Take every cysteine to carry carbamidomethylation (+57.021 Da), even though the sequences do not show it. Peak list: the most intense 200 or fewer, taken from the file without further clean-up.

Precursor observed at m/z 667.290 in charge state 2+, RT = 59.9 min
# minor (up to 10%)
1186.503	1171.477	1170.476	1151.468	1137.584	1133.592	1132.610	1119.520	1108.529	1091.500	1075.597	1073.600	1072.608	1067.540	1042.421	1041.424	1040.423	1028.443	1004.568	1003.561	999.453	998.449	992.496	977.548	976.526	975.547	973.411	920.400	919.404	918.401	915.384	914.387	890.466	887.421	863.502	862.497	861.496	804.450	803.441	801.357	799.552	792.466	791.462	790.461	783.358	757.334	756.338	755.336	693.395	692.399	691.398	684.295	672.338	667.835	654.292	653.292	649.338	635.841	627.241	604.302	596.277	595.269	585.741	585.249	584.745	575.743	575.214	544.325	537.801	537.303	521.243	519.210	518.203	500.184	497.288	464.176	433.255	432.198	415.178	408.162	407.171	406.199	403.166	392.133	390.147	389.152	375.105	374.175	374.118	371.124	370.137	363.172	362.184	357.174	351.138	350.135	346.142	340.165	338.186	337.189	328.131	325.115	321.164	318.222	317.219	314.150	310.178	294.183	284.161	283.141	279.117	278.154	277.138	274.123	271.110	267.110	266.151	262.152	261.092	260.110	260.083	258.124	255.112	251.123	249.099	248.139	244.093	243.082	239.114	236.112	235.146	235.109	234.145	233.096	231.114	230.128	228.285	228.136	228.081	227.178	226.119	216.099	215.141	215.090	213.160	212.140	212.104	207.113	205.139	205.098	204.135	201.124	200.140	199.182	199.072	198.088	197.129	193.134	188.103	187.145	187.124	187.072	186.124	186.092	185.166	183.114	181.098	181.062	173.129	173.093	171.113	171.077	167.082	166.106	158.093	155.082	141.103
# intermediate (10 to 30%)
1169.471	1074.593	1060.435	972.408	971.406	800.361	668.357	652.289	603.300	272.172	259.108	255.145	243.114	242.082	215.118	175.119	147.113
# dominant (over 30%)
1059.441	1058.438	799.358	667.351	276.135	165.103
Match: FQSGDFGYCPR
Probability: 90%
Not ruled out: n/a
PTMs: only the fixed ones
Chemical formula: C59H80N16O18S
Theoretical neutral mass: 1332.5557 Da
Cleavages seen: 9 of 10
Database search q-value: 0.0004
Measured neutral mass: 1332.565 Da
Stretches of unproven order: Y8-C9
Peak labels:
m/z 1058.438: y9
m/z 1059.441: y9 isotope
m/z 799.358: y6
m/z 276.135: b2
m/z 652.289: y5
m/z 971.406: y8
m/z 259.108: b2-NH3
m/z 800.361: y6 isotope
m/z 1169.471: y10-NH3
m/z 1060.435: y9 2nd isotope
m/z 272.172: y2
m/z 255.145: y2-NH3
m/z 175.119: y1
m/z 972.408: y8 isotope
m/z 415.178: y3-NH3
m/z 653.292: y5 isotope
m/z 1170.476: y10-NH3 isotope
m/z 595.269: y4
m/z 914.387: y7
m/z 584.745: y10-H2O^2+
m/z 248.139: a2
m/z 277.138: b2 isotope
m/z 1040.423: y9-H2O
m/z 258.124: b2-H2O
m/z 1041.424: y9-H2O isotope
m/z 801.357: y6 2nd isotope
m/z 585.249: y10-H2O^2+ isotope
m/z 260.110: b2-NH3 isotope
m/z 216.099: int. QS
m/z 915.384: y7 isotope
m/z 1171.477: y10-NH3 2nd isotope
m/z 1186.503: y10
m/z 973.411: y8 2nd isotope
m/z 198.088: int. QS-H2O
m/z 346.142: b3-NH3
m/z 158.093: y1-NH3
m/z 654.292: y5 2nd isotope
m/z 205.098: int. FG
m/z 403.166: b4-NH3
m/z 596.277: y4 isotope
m/z 188.103: int. QS-CO
m/z 1042.421: y9-H2O 2nd isotope

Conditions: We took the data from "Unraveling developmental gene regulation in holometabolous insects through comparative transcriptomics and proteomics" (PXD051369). Species of origin: Bombyx mori. Cleavage enzyme: trypsin. The instrument in this experiment was Orbitrap Exploris 480; ions were fragmented by HCD.